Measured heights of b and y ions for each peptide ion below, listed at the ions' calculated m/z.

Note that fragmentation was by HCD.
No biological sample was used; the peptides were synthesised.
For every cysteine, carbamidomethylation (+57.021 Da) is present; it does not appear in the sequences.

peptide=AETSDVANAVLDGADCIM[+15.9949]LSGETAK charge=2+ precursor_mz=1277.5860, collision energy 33
147.1128 8 y1
201.0870 5 b2
218.1499 12 y2
302.1347 3 b3
319.1976 28 y3
448.2402 7 y4
505.2617 53 y5
592.2937 100 y6
705.3777 55 y7

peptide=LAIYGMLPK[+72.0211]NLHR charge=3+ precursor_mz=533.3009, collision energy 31
156.5926 1 y2++
175.1190 15 y1
185.1284 47 b2
298.2125 8 b3
312.1779 9 y2
370.2141 2 y5++
418.7405 51 y6++
425.2619 3 y3
461.2758 1 b4
475.2825 17 y7++
518.2973 1 b5
539.3049 10 y4
540.8028 2 y8++
569.3135 10 y9++
650.8452 11 y10++
707.3872 3 y11++
712.3920 1 b12++
739.4210 8 y5
742.9058 2 y12++
762.4219 1 b7
836.4737 100 y6
859.4746 1 b8
949.5578 12 y7
1080.5983 1 y8
1137.6198 11 y9
1173.6337 1 b10
1300.6831 3 y10

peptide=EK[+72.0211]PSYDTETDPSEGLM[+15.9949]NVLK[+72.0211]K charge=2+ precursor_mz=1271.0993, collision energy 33
147.1128 8 y1
330.1660 35 b2
347.2289 43 y2
460.3130 28 y3
673.4243 10 y5
760.3873 8 y13++
776.3203 11 b13++
820.4597 9 y6
933.5438 6 y7
990.5652 23 y8
1106.5199 15 y19++
1119.6078 6 y9
1206.6399 9 y10
1303.6926 100 y11
1418.7196 20 y12
1519.7672 19 y13
1648.8098 6 y14
1749.8575 9 y15